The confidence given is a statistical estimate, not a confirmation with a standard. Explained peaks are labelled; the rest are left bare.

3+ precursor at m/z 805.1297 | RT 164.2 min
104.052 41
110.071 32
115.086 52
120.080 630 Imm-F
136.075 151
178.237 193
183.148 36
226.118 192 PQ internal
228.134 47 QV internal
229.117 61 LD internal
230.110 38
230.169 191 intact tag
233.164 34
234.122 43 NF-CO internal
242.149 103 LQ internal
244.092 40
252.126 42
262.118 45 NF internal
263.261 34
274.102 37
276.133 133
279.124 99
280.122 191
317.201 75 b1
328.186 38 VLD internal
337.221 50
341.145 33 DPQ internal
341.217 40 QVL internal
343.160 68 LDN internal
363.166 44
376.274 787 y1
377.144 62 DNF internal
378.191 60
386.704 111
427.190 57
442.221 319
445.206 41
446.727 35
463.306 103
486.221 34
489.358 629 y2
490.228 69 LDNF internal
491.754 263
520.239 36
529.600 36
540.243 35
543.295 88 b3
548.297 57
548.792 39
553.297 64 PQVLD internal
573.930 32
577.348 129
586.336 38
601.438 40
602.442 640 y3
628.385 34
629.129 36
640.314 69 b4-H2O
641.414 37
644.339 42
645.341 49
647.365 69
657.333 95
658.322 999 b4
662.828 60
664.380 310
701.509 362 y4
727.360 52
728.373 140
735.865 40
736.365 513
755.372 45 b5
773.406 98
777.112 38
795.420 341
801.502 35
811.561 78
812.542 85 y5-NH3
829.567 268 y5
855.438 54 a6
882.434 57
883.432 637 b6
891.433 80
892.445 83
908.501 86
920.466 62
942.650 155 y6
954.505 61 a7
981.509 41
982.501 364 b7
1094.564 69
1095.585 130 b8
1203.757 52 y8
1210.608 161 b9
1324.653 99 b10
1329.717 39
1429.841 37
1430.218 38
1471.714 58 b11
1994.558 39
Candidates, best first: {"(tmt)-SPEDPQVLDNFLQVLIK(tmt)": "firm"}
Modified residues: a TMT 6/10/11-plex tag on the N-terminus and a TMT 6/10/11-plex tag on K17; Calculated monoisotopic mass: 2412.3670 Da; Precursor error: +0.1 ppm; Bond coverage: 15 of 16; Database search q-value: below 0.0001; Source protein: Protein-serine/threonine kinase (PDK3, A0ABI7YB08); Location: 98-114; Precursor neutral mass: 2412.367 Da; Order not shown by the fragments: P2-E3

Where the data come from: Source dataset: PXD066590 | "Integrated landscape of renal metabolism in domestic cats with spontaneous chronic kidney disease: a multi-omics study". The sample under study is from Felis catus. Recorded for this sample: material: kidney cortex. The digesting enzyme was trypsin. Instrument of acquisition: Orbitrap Fusion Lumos.